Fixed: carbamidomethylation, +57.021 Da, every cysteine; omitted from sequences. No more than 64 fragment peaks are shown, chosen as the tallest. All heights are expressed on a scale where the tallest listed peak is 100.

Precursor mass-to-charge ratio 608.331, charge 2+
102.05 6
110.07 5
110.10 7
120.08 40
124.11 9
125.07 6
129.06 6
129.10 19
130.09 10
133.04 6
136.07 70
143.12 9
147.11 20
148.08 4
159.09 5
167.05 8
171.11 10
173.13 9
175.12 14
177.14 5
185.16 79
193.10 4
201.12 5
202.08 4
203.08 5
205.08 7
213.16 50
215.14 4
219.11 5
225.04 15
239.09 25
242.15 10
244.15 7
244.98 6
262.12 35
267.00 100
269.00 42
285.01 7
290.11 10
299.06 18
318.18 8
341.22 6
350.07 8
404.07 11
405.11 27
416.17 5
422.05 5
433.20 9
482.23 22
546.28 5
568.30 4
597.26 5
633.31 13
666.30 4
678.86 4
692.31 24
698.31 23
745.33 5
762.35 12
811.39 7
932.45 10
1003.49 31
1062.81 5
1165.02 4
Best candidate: VLAGIESLDNGK - 0.65; alternatively VIAGIESLDNGK - 0.35
Mass alone cannot separate the I and L versions.
Assignments (top candidate):
- 102.05: imm E
- 129.10: y(1)-H2O
- 130.09: y(1)-NH3
- 147.11: y(1)
- 185.16: a(2)
- 213.16: b(2)
- 242.15: internal LAG
- 318.18: y(3)
- 341.22: b(4)
- 416.17: y(4)-NH3
- 433.20: y(4)
- 546.28: y(5)
- 633.31: y(6)
- 745.33: y(7)-NH3
- 762.35: y(7)
- 932.45: y(9)
- 1003.49: y(10)

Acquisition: The biological material was derived from Saccharomycopsis capsularis. Experimental condition: strain: CBS 5064; material: cells; treatment: sporulation conditions; medium: YM agar; time: 24 days at 25 °C. Digestion protease: trypsin. The instrument used was Q Exactive. Fragments with a clear isotope pattern were recalculated as singly charged ions.